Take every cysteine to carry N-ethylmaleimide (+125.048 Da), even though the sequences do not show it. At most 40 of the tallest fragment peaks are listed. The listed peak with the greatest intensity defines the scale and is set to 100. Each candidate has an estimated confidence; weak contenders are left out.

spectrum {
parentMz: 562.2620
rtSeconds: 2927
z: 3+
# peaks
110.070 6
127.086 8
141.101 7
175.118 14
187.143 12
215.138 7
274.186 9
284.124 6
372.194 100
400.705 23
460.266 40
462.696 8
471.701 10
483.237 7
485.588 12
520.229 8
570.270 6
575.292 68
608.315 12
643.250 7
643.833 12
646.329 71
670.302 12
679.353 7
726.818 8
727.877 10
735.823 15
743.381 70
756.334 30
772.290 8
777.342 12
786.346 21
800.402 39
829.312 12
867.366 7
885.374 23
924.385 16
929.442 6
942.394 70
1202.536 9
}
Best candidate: LTMHSGEEGPADWVR 0.99
PTMs: none | Elemental formula: C72H109N21O24S | Theoretical neutral mass: 1683.7675 Da | Precursor mass error: -2.0 ppm | Matched intensity: 89% | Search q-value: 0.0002 | Neutral mass: 1683.764 Da
Peak assignments:
110.070	imm(H)
175.118	y1
187.143	a2
215.138	b2
274.186	y2
284.124	int. EGP
372.194	y6 2+
400.705	y7 2+
460.266	y3
462.696	b9-H2O 2+
471.701	b9 2+
483.237	b4
520.229	b10 2+
570.270	b5
575.292	y4
646.329	y5
670.302	y12 2+
726.818	y13-H2O 2+
735.823	y13 2+
743.381	y6
756.334	b7
777.342	y14-H2O 2+
786.346	y14 2+
800.402	y7
867.366	b8-H2O
885.374	b8
924.385	b9-H2O
929.442	y8
942.394	b9
1202.536	y11

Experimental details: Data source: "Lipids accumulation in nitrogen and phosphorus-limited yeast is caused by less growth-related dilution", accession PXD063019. Organisms in this study: Yarrowia lipolytica and Rhodotorula toruloides. Sample conditions: strain: IFO0880; material: cells; method: label-free data-dependent acquisition, Orbitrap Fusion Lumos. The digestion used trypsin. Fragmentation mode: HCD.